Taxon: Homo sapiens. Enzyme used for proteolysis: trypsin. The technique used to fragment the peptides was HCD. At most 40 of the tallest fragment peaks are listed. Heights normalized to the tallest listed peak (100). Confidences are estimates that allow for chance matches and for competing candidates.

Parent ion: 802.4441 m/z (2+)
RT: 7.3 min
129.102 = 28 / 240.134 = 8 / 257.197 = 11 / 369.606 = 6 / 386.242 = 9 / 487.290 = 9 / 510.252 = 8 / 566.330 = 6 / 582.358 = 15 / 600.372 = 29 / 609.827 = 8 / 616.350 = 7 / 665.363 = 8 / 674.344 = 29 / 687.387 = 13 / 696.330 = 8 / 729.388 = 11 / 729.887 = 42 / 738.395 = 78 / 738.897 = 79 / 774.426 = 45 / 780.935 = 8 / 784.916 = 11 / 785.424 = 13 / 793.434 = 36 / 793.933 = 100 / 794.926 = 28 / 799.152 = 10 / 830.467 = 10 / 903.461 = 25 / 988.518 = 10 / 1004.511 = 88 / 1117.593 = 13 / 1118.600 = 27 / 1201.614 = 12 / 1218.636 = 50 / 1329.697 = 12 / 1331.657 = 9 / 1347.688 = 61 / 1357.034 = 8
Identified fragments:
m/z 616.350: y(5)
m/z 687.387: y(6)
m/z 774.426: y(7)
m/z 903.461: y(8)
m/z 1004.511: y(9)
m/z 1117.593: y(10)
m/z 1218.636: y(11)
m/z 609.827: y(11)++
m/z 1347.688: y(12)
m/z 674.344: y(12)++
m/z 738.395: y(13)++
m/z 257.197: b(2)
m/z 386.242: b(3)
m/z 487.290: b(4)
m/z 600.372: b(5)
m/z 830.467: b(7)
m/z 988.518: b(9)
m/z 1329.697: b(12)
m/z 665.363: b(12)++
m/z 729.388: b(13)++
m/z 129.102: y(1)-H2O
m/z 1201.614: y(11)-NH3
m/z 729.887: y(13)-NH3++
m/z 582.358: b(5)-H2O
m/z 793.434: precursor-H2O++
m/z 793.933: precursor-NH3++
m/z 738.897: y(13)++ M+1
Best hit: KKETITESAGRQQK [high, 99%]
Modified residues: none
Formula: C66H118N22O24
Calculated mass: 1602.8689 Da
Intensity explained: 85%
Cleavages seen: 11 of 13
Species: Homo sapiens
Residues whose order the peaks leave open: G10-Q12